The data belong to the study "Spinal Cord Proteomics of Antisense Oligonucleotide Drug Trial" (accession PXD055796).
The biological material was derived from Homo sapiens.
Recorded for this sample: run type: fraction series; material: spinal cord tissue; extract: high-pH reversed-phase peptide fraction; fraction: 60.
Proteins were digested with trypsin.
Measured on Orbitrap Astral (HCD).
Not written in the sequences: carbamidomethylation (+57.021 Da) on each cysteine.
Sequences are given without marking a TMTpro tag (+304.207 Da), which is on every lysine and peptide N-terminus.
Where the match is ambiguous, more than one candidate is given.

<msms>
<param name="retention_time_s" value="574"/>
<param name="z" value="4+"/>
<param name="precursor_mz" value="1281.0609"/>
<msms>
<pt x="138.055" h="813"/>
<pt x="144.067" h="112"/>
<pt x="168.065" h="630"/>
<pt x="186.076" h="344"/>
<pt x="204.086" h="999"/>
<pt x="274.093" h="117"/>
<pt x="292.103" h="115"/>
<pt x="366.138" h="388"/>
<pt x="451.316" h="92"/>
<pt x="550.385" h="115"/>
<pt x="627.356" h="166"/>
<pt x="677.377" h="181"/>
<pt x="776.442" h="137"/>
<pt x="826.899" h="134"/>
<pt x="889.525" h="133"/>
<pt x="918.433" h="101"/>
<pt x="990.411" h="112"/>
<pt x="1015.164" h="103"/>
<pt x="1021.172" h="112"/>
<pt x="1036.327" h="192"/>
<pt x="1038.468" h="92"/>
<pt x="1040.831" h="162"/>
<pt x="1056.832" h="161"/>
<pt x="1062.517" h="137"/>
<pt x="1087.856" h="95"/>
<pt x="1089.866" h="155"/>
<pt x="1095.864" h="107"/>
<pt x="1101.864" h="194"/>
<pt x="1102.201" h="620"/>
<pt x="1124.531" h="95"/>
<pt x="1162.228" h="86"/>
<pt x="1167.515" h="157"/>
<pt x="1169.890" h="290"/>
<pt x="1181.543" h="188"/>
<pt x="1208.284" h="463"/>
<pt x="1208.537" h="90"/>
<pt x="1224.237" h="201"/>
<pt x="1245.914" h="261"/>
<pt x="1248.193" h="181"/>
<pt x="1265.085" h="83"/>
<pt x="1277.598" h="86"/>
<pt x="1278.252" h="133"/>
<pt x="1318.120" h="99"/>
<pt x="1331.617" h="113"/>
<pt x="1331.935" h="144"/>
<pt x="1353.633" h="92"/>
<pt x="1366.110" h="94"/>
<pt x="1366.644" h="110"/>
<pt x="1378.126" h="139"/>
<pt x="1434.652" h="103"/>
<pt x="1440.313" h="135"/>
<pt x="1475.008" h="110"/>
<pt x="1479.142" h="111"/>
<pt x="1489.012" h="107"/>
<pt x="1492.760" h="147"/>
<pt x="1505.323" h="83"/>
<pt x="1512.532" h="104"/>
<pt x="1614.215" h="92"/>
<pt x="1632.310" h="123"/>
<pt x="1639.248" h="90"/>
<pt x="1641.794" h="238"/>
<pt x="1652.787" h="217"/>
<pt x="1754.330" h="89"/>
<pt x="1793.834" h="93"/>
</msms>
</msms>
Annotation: none made
Leading candidate: not identified
Observed mass: 5120.214 Da